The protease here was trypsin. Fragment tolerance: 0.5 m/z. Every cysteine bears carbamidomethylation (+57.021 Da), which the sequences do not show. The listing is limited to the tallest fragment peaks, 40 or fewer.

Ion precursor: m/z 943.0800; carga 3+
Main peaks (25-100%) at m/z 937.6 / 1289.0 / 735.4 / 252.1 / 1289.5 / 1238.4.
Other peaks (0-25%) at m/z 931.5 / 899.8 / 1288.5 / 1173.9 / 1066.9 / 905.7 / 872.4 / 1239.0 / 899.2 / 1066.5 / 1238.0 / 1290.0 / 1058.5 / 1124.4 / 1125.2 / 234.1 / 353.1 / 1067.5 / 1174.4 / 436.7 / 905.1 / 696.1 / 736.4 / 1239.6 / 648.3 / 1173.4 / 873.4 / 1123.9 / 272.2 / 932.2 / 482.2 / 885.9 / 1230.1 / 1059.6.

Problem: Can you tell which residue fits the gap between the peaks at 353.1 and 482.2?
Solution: Difference 129.1, in line with glutamate (E) (residue mass 129.0).

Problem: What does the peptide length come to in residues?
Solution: Residue count: 23.

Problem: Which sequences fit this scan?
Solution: GGHTEVDNCRYTYSEWHSFTQPR (high, 99%)

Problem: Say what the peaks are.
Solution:
  234.1 b3-H2O
  252.1 b3
  272.2 y2
  353.1 b4
  436.7 y7^2
  482.2 b5
  648.3 y5
  735.4 y6
  736.4 y6 13C
  872.4 y7
  873.4 y7 13C
  885.9 b15^2
  905.1 y21^3
  1058.5 y8
  1059.6 y8 13C
  1066.9 y16^2
  1124.4 y17^2
  1173.9 y18^2
  1238.4 y19^2
  1289.0 y20^2
  1289.5 b11

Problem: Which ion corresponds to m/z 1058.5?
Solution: m/z 1058.5, ion y8, the last 8 residues (WHSFTQPR), charge 1+.

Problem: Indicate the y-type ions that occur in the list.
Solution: y2, y5, y6, y7, y8, y16, y17, y18, y19, y20 and y21.

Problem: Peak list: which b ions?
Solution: b3, b4, b5, b11 and b15.